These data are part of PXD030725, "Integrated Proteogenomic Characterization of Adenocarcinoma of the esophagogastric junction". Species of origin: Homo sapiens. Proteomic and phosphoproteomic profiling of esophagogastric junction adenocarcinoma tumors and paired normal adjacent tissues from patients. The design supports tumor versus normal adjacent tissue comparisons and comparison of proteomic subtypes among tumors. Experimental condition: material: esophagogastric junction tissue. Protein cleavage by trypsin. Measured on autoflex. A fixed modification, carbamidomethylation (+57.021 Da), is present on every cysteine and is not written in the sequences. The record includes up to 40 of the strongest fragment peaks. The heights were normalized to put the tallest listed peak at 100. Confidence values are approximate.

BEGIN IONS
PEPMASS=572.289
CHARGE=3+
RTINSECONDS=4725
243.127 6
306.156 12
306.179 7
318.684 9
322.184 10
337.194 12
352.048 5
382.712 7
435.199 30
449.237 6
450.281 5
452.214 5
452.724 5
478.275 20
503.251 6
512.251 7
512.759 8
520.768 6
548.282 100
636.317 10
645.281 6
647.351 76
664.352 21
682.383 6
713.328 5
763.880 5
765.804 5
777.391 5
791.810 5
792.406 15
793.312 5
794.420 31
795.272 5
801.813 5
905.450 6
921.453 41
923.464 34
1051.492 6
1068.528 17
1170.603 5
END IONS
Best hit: GVAHLWQEFVLEMR
Chance of being right: 99%
Molecular formula: C79H119N21O20S; Calculated mass: 1713.8661 Da; Explained intensity: 74%; Bonds covered: 8 of 13; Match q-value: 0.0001; Source protein: Rab3 GTPase-activating protein catalytic subunit (RAB3GAP1, Q15042); Observed mass: 1713.845 Da; Order not shown by the fragments: G1-L5, M13-R14
Identified fragments: [(306.156, "y2"), (322.184, "int. AHL"), (435.199, "y3"), (450.281, "a5"), (478.275, "b5"), (548.282, "y4"), (647.351, "y5"), (664.352, "b6"), (777.391, "y6-17"), (792.406, "b7"), (794.420, "y6"), (905.450, "y7-18"), (921.453, "b8"), (923.464, "y7"), (1051.492, "b9-17"), (1068.528, "b9")]